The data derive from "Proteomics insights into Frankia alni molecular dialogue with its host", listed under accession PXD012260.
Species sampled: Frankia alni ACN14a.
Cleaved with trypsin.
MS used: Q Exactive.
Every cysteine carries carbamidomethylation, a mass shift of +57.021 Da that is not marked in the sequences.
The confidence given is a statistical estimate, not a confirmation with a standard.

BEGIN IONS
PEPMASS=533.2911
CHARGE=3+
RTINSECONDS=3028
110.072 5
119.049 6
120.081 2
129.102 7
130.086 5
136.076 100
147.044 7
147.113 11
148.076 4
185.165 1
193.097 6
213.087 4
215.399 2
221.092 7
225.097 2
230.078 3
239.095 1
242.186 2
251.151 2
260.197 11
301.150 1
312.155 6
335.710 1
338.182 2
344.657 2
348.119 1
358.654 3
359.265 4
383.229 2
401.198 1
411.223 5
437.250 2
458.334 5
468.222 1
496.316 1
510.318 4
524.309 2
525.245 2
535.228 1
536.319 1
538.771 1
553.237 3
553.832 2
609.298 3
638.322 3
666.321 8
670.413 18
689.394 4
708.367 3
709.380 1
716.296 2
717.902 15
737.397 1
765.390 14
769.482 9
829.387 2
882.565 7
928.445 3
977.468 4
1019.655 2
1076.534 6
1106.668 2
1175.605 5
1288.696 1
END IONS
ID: YGGDVSHLVPDVVLK
Assignment confidence: 99%
Modifications: none
Chemical formula: C73H116N18O22
Calculated monoisotopic mass: 1596.8512 Da
Precursor mass error: +0.2 ppm
Matched intensity: 73%
Backbone bonds with an ion: 11 of 14
Protein match: Phosphopantetheine adenylyltransferase (coaD, Q0RDM7)
Species: Frankia alni
Precursor neutral mass: 1596.851 Da
Ions assigned:
ion	m/z
y1 +K	147.11
y2 +L	260.20
y3 +V	359.27
y4 +V	458.33
y6 +PD	670.41
y6²⁺	335.71
y7 +V	769.48
y8 +L	882.57
y9²⁺ +H	510.32
y10²⁺ +S	553.83
y13²⁺ +GDV	689.39
y14²⁺ +G	717.90
b2 +YG	221.09
b7	716.30
b7²⁺	358.65
b8 +L	829.39
b9 +V	928.45
y1-H2O	129.10
y1-NH3	130.09
y2-H2O	242.19
a2	193.10
int PD	213.09
int SH	225.10
int GGD	230.08
int HL	251.15
int VPD	312.16
int SHL	338.18
int VPDV	411.22
int VSHL	437.25
int PDVVL	524.31
immonium H	110.07
immonium Y	136.08